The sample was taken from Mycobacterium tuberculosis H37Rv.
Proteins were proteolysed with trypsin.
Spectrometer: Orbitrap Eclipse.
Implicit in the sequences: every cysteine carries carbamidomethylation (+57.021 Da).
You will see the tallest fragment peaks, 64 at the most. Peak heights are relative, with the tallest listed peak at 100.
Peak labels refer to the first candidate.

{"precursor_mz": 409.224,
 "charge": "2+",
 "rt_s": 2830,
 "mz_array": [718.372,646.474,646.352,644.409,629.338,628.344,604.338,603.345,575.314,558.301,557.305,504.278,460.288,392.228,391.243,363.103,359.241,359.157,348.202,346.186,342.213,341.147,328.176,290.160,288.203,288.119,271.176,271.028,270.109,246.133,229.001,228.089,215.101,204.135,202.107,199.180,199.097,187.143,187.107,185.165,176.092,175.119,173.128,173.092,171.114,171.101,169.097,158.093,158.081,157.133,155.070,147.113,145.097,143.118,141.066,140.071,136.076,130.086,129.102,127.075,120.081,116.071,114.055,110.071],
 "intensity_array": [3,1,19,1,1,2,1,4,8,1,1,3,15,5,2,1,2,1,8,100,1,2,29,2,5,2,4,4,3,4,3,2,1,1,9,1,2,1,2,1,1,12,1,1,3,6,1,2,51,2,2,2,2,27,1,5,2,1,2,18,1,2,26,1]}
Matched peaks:
mz,ion
175.12,y1
288.20,y2
504.28,y4
603.35,y5
718.37,y6
215.10,b2
158.09,y1-NH3
271.18,y2-NH3
187.11,a2
Best hit: VDVSELR (prob. 0.80); ELASELR (prob. 0.10)
More than one sequence is compatible with the scan.
Measured neutral mass: 816.433 Da